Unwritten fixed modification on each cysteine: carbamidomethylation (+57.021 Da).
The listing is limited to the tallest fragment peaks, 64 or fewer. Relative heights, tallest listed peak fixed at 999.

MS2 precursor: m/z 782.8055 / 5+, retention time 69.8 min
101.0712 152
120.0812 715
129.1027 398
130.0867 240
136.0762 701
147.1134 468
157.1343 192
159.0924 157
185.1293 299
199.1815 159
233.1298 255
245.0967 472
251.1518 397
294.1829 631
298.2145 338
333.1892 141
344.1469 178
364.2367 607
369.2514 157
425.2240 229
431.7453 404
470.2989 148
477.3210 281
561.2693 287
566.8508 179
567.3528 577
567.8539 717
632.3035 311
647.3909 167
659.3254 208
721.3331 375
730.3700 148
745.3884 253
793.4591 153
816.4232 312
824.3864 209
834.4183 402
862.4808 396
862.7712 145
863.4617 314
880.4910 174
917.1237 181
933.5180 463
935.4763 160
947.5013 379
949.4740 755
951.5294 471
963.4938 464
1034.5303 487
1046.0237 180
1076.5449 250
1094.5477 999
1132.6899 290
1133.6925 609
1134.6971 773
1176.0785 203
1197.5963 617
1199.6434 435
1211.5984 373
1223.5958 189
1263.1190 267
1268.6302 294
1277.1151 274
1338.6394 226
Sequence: IHLISTQSAIPYALRIQLEDWNGRTSTADYAMFK (good, 90%)
Modifications: none; Chemical formula: C176H273N47O52S; Cleavages seen: 14 of 33; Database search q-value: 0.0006; Protein's organism: Zalophus californianus
Assigned peaks: 101.0712 (imm Q), 120.0812 (imm F), 129.1027 (y1-H2O+), 130.0867 (y1-NH3+), 136.0762 (imm Y), 147.1134 (y1+), 159.0924 (imm W), 251.1518 (b2+), 294.1829 (y2+), 364.2367 (b3+), 425.2240 (y3+), 431.7453 (b8-H2O++), 477.3210 (b4+), 647.3909 (b6-H2O+), 659.3254 (y5+), 793.4591 (b7+), 824.3864 (y14++), 862.4808 (b8-H2O+), 862.7712 (y22+++), 863.4617 (b8-NH3+), 880.4910 (b8+), 917.1237 (y23+++), 933.5180 (b9-H2O+), 949.4740 (y24+++), 951.5294 (b9+)

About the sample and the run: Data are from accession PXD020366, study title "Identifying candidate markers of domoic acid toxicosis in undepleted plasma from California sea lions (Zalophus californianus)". The sample comes from Zalophus californianus. Sample conditions: material: plasma, undepleted. Protease for the digest: trypsin. Spectra were acquired on Orbitrap Fusion Lumos.